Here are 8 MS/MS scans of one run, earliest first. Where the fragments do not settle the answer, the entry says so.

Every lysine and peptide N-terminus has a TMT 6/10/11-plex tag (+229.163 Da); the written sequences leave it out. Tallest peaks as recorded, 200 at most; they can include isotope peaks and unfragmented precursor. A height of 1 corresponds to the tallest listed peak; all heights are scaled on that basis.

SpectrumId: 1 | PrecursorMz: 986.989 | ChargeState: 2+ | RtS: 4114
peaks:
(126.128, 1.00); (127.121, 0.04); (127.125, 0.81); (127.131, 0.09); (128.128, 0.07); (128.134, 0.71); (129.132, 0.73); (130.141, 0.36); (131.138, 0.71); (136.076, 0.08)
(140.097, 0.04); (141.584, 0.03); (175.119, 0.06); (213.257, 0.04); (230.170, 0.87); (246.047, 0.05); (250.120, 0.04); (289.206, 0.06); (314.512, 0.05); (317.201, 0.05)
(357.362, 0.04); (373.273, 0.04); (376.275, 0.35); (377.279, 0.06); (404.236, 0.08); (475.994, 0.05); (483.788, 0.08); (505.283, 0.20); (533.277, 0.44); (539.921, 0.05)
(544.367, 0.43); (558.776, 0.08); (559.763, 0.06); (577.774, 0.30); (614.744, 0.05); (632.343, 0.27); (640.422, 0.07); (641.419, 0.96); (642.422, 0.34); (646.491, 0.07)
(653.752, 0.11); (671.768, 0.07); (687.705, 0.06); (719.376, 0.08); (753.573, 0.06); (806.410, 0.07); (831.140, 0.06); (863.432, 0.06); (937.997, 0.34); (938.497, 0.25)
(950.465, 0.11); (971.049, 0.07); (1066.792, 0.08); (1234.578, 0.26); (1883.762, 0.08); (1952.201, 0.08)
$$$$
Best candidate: SSEVSSGSSQS[+79.9663]PPAK - 0.85 / SSEVSSGSS[+79.9663]QSPPAK - 0.15
The fragments leave the site open.
Ion assignments, assuming the first:
mz,ion
376.28,y1
544.37,y3
641.42,y4
317.20,b1
404.24,b2
533.28,b3
632.34,b4
719.38,b5
806.41,b6
863.43,b7
950.47,b8
1234.58,b11-H3PO4
289.21,a1
505.28,a3
938.00,p-H3PO4++
230.17,whole tag
126.13,reporter ion
127.12,reporter ion
127.13,reporter ion
127.13,reporter ion
128.13,reporter ion
128.13,reporter ion
129.13,reporter ion
130.14,reporter ion
131.14,reporter ion
377.28,y1 13C
642.42,y4 13C
938.50,p-H3PO4++ 13C

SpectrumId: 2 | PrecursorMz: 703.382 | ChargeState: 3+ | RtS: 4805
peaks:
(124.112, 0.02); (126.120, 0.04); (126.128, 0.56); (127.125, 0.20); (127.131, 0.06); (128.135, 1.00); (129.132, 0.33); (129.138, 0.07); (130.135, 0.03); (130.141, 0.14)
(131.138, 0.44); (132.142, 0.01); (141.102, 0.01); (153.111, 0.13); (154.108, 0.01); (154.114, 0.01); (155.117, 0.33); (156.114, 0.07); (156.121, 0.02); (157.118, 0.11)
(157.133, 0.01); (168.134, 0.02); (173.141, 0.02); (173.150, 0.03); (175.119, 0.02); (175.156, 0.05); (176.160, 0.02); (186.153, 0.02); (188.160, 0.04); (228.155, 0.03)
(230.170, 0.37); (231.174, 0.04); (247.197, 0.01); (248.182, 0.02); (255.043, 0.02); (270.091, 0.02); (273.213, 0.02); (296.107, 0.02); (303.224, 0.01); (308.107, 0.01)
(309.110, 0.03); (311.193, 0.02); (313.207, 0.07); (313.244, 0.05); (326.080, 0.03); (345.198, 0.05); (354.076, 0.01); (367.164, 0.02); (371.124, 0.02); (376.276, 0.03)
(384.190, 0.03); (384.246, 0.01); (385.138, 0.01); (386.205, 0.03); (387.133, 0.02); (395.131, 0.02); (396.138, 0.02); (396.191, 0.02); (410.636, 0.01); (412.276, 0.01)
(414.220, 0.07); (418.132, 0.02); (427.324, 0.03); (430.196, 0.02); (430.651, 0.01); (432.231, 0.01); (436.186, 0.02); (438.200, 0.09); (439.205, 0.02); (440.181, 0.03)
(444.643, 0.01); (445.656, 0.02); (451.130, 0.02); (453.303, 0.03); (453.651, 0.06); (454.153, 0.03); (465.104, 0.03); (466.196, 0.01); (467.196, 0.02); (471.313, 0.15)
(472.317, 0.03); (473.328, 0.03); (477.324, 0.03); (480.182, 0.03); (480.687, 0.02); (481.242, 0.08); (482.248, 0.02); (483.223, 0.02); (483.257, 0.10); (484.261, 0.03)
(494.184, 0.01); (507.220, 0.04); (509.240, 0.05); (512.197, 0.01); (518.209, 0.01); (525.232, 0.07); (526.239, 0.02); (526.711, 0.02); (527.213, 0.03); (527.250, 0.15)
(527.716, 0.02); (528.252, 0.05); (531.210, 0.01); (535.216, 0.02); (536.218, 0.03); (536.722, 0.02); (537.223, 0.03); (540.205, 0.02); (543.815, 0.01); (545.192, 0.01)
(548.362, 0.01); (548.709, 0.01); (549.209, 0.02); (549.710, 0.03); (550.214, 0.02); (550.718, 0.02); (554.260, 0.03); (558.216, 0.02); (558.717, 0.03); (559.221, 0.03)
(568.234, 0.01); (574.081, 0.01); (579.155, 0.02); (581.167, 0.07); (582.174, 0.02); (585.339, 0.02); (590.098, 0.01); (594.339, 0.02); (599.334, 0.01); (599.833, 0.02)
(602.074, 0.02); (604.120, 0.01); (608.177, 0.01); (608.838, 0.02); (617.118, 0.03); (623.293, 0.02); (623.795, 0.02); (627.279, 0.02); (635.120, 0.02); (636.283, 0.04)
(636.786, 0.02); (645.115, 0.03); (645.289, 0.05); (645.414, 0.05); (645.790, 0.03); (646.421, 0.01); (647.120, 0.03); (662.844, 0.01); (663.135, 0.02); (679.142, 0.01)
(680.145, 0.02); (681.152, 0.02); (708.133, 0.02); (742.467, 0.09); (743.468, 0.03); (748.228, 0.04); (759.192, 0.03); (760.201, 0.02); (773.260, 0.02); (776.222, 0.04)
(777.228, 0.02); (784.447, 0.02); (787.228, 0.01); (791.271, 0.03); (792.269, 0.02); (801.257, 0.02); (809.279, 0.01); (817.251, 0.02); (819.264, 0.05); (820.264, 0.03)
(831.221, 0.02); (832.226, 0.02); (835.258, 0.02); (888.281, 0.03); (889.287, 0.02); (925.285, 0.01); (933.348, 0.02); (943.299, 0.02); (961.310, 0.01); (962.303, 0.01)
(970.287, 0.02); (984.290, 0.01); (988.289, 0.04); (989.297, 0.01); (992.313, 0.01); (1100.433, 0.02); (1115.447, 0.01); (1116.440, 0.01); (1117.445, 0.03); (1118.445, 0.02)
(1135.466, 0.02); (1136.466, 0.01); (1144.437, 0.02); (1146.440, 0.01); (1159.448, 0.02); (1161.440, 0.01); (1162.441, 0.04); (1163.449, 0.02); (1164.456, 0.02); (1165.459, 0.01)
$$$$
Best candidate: DS[+79.9663]PAKEEAPPATK - 0.90
Ion assignments:
mz,ion
376.28,y1
477.32,y2
548.36,y3
645.41,y4
742.47,y5
345.20,b1
512.20,b2
414.22,b2-H3PO4
494.18,b2-H2O
599.33,b7-H3PO4++
230.17,whole tag
126.12,reporter ion
126.13,reporter ion
127.13,reporter ion
127.13,reporter ion
128.14,reporter ion
129.13,reporter ion
129.14,reporter ion
130.14,reporter ion
130.14,reporter ion
131.14,reporter ion
132.14,reporter ion 13C
231.17,whole tag 13C
599.83,b7-H3PO4++ 13C
646.42,y4 13C
743.47,y5 13C

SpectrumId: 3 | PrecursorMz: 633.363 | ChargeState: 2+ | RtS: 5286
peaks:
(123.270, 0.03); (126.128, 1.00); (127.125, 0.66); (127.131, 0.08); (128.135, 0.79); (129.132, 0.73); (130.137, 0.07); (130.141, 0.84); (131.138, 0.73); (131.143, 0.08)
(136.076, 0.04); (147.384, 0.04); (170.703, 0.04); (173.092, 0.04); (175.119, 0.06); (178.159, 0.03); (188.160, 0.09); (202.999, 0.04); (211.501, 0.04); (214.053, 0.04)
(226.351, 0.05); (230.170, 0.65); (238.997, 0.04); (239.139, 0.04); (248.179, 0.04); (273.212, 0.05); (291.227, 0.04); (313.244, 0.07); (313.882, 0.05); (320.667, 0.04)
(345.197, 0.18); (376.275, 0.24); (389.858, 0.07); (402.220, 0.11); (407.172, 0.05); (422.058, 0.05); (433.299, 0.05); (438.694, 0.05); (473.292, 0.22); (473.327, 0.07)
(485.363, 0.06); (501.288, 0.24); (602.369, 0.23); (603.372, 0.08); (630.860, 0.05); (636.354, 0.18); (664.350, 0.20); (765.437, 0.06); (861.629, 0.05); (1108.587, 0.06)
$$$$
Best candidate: DGVYPEK - 0.95
Ion assignments:
mz,ion
376.28,y1
602.37,y3
765.44,y4
345.20,b1
402.22,b2
501.29,b3
664.35,b4
473.29,a3
636.35,a4
136.08,imm(Y)
230.17,whole tag
126.13,reporter ion
127.13,reporter ion
127.13,reporter ion
128.14,reporter ion
129.13,reporter ion
130.14,reporter ion
130.14,reporter ion
131.14,reporter ion
131.14,reporter ion
603.37,y3 13C

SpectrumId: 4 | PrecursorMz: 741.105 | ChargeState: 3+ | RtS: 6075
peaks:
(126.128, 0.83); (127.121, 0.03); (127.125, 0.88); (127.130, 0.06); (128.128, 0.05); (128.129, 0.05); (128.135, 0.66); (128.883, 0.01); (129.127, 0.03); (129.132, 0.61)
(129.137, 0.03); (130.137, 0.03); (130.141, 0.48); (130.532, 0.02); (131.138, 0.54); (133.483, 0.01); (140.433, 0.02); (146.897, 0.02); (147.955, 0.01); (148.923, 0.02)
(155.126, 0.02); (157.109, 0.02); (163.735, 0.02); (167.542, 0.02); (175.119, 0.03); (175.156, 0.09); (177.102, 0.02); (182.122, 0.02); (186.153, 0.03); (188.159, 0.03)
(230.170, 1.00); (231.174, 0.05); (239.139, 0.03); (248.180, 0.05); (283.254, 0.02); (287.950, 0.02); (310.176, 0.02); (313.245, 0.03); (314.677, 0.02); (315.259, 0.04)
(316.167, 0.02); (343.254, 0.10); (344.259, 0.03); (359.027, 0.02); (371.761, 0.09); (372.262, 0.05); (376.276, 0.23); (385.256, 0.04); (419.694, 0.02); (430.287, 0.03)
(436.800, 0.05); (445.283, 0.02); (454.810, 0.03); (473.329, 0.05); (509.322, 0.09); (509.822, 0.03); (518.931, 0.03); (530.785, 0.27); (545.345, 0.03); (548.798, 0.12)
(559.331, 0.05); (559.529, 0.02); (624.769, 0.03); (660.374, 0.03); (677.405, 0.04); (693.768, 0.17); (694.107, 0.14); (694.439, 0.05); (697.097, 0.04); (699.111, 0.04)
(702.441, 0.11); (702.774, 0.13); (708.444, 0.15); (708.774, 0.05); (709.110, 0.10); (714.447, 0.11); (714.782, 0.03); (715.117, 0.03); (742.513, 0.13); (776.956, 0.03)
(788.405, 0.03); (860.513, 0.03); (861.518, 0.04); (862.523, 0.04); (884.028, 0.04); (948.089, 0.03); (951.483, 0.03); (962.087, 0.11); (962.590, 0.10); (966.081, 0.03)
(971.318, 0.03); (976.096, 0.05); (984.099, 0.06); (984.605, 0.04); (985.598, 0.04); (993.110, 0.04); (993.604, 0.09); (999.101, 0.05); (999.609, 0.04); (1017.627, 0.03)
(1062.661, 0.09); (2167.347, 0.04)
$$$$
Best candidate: ISETKPPTS[+79.9663]PLRK - 0.75 / ISETKPPT[+79.9663]SPLRK - 0.25
The fragments leave the site open.
Ion assignments, assuming the first:
mz,ion
376.28,y1
371.76,y4++
343.25,b1
430.29,b2
559.33,b3
660.37,b4
1017.63,b5
509.32,b5++
315.26,a1
708.44,p-H3PO4+++
230.17,whole tag
126.13,reporter ion
127.12,reporter ion
127.13,reporter ion
127.13,reporter ion
128.13,reporter ion
128.13,reporter ion
128.14,reporter ion
129.13,reporter ion
129.13,reporter ion
129.14,reporter ion
130.14,reporter ion
130.14,reporter ion
131.14,reporter ion
231.17,whole tag 13C
344.26,b1 13C
372.26,y4++ 13C
509.82,b5++ 13C
708.77,p-H3PO4+++ 13C
709.11,p-H3PO4+++ 13C2

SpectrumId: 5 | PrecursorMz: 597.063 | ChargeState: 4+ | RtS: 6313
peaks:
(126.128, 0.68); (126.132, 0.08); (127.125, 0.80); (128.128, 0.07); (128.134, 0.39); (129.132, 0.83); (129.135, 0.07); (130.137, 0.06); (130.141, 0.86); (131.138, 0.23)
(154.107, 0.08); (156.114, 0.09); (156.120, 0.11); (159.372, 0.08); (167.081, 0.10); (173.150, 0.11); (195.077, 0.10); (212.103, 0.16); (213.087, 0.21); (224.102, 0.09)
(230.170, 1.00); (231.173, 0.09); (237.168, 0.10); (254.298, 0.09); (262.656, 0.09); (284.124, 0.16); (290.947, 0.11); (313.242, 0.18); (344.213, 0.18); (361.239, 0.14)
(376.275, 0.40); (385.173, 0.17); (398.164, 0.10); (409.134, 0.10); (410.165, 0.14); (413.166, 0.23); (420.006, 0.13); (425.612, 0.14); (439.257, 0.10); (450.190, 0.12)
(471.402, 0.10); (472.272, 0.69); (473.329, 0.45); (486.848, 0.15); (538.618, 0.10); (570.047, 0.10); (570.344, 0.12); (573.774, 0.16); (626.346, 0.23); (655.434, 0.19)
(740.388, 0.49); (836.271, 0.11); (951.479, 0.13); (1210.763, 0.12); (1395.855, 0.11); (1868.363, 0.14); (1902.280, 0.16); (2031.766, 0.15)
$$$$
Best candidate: NQPGNPNPDAEVVALS[+79.9663]PK - 0.90
Ion assignments:
mz,ion
376.28,y1
473.33,y2
237.17,y2++
344.21,b1
472.27,b2
626.35,b4
740.39,b5
951.48,b7
655.43,y4-H3PO4
284.12,internal PDA
398.16,internal NPDA
413.17,internal PDAE
230.17,whole tag
126.13,reporter ion
126.13,reporter ion
127.13,reporter ion
128.13,reporter ion
128.13,reporter ion
129.13,reporter ion
129.14,reporter ion
130.14,reporter ion
130.14,reporter ion
131.14,reporter ion
231.17,whole tag 13C

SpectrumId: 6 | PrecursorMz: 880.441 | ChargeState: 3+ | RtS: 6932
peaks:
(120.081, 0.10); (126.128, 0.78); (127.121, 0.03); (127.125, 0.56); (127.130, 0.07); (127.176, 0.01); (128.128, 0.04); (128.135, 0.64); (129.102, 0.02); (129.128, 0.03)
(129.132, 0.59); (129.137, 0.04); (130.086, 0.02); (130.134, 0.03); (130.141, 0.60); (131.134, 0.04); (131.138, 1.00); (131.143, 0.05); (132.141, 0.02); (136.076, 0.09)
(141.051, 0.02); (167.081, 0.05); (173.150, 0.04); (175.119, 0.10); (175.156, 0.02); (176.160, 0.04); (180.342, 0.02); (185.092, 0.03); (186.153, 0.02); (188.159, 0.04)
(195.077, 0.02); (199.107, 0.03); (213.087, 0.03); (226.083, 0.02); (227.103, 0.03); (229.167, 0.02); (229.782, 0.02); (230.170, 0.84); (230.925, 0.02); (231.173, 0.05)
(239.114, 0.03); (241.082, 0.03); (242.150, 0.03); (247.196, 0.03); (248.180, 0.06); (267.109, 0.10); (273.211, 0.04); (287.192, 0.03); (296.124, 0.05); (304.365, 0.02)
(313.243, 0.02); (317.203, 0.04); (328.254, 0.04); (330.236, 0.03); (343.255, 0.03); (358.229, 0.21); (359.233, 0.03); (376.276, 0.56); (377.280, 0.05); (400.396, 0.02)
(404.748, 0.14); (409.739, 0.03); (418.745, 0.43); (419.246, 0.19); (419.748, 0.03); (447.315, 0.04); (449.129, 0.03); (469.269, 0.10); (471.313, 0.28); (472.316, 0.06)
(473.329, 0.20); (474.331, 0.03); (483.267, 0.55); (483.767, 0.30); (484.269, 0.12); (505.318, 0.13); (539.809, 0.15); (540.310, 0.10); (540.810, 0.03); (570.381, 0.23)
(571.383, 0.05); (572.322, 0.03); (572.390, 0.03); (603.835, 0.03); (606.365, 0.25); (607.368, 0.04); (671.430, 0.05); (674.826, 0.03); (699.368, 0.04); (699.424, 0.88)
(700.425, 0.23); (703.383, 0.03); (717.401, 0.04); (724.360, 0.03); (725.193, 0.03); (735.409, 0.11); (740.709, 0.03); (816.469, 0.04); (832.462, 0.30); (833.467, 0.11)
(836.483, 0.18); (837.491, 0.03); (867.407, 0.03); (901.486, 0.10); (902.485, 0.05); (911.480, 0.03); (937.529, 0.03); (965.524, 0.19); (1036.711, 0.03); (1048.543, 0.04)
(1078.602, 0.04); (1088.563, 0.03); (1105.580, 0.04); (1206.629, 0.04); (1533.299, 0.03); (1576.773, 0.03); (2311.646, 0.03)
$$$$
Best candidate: QIVEHELQETGFS[+79.9663]PETEK - 0.99
Ion assignments:
mz,ion
376.28,y1
505.32,y2
606.37,y3
735.41,y4
832.46,y5
358.23,b1
471.31,b2
570.38,b3
699.42,b4
836.48,b5
418.75,b5++
965.52,b6
483.27,b6++
1078.60,b7
539.81,b7++
603.84,b8++
717.40,y4-H2O
901.49,y6-H3PO4
1048.54,y7-H3PO4
1105.58,y8-H3PO4
1206.63,y9-H3PO4
409.74,b5-H2O++
330.24,a1
671.43,a4
937.53,a6
199.11,internal PE-CO
227.10,internal PE
239.11,internal EH-CO
242.15,internal LQ
267.11,internal EH
120.08,imm(F)
230.17,whole tag
126.13,reporter ion
127.12,reporter ion
127.13,reporter ion
127.13,reporter ion
128.13,reporter ion
128.14,reporter ion
129.13,reporter ion
129.13,reporter ion
129.14,reporter ion
130.13,reporter ion
130.14,reporter ion
131.13,reporter ion
131.14,reporter ion
131.14,reporter ion
132.14,reporter ion 13C
231.17,whole tag 13C
359.23,b1 13C
377.28,y1 13C
419.25,b5++ 13C
419.75,b5++ 13C2
472.32,b2 13C
483.77,b6++ 13C
484.27,b6++ 13C2
540.31,b7++ 13C
540.81,b7++ 13C2
571.38,b3 13C
572.39,b3 13C2
607.37,y3 13C
700.43,b4 13C
833.47,y5 13C
837.49,b5 13C
902.49,y6-H3PO4 13C

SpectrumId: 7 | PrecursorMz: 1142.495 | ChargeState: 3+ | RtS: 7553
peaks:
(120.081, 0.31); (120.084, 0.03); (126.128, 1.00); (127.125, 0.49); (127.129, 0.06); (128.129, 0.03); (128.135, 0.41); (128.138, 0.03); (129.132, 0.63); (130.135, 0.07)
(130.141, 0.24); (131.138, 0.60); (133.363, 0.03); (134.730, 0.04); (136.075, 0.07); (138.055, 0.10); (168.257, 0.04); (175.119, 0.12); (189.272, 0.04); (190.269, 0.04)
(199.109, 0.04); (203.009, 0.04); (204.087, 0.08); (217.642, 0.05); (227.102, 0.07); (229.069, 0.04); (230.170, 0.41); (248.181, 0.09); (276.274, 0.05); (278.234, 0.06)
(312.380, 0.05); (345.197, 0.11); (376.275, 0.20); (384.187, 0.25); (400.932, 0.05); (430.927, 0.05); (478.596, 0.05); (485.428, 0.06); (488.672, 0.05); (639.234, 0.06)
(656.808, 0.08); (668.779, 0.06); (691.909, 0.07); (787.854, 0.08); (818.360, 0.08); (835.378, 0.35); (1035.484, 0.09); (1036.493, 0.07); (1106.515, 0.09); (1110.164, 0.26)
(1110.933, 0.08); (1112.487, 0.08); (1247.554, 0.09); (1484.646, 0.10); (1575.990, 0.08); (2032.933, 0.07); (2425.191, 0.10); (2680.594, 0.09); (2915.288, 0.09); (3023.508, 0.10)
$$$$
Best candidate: DNNFDSFSRFDSFNTS[+79.9663]EAGAGFSSQPER - 0.40 / DNNFDSFSRFDS[+79.9663]FNTSEAGAGFSSQPER - 0.25 / DNNFDSFSRFDSFNT[+79.9663]SEAGAGFSSQPER - 0.25
The fragments leave the site open.
Ion assignments, assuming the first:
mz,ion
175.12,y1
1035.48,y10
1106.52,y11
345.20,b1
835.38,b5
656.81,b9++
787.85,b11++
384.19,y3-NH3
120.08,imm(F)
230.17,whole tag
126.13,reporter ion
127.13,reporter ion
127.13,reporter ion
128.13,reporter ion
128.14,reporter ion
128.14,reporter ion
129.13,reporter ion
130.14,reporter ion
130.14,reporter ion
131.14,reporter ion
1036.49,y10 13C

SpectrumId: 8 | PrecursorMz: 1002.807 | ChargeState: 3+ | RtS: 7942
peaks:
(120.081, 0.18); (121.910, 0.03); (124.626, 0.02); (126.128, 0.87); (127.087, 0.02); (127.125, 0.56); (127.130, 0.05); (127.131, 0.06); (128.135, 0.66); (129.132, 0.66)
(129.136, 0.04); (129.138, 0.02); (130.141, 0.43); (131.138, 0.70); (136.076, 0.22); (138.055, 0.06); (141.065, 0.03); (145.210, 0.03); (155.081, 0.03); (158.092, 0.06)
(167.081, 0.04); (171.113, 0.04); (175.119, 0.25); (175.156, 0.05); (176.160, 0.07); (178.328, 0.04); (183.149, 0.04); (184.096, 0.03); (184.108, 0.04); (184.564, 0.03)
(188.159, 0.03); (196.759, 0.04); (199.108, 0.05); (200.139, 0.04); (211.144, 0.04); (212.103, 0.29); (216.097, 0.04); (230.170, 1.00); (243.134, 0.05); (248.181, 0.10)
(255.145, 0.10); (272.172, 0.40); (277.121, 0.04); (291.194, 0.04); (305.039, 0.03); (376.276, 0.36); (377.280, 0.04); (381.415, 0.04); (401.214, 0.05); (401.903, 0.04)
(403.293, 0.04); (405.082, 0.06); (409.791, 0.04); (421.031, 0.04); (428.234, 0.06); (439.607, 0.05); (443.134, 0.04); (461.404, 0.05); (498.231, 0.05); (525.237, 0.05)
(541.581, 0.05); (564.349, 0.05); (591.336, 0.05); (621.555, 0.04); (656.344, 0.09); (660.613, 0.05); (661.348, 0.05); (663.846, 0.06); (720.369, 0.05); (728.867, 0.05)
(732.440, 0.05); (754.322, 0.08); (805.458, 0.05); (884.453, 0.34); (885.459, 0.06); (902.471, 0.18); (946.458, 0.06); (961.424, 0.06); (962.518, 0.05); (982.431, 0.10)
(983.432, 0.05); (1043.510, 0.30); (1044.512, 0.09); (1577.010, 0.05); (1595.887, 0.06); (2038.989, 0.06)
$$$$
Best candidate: S[+79.9663]ELDLDHPNIEDYLPSGSSINEPR - 0.90
Ion assignments:
mz,ion
175.12,y1
272.17,y2
401.21,y3
946.46,y9
1043.51,y10
754.32,b4
982.43,b6
158.09,y1-NH3
255.15,y2-NH3
498.23,y4-NH3
428.23,b2-H3PO4
656.34,b4-H3PO4
884.45,b6-H3PO4
136.08,imm(Y)
230.17,whole tag
126.13,reporter ion
127.13,reporter ion
127.13,reporter ion
127.13,reporter ion
128.14,reporter ion
129.13,reporter ion
129.14,reporter ion
129.14,reporter ion
130.14,reporter ion
131.14,reporter ion
885.46,b6-H3PO4 13C
983.43,b6 13C
1044.51,y10 13C

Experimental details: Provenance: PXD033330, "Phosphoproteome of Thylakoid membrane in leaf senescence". This sample is of Arabidopsis thaliana origin. Sample conditions: material: leaf thylakoid membrane; extract: phosphopeptides (Fe3+-NTA IMAC enrichment); fraction: 03. Digestion was done with trypsin. Tandem mass spectra were obtained on Q Exactive.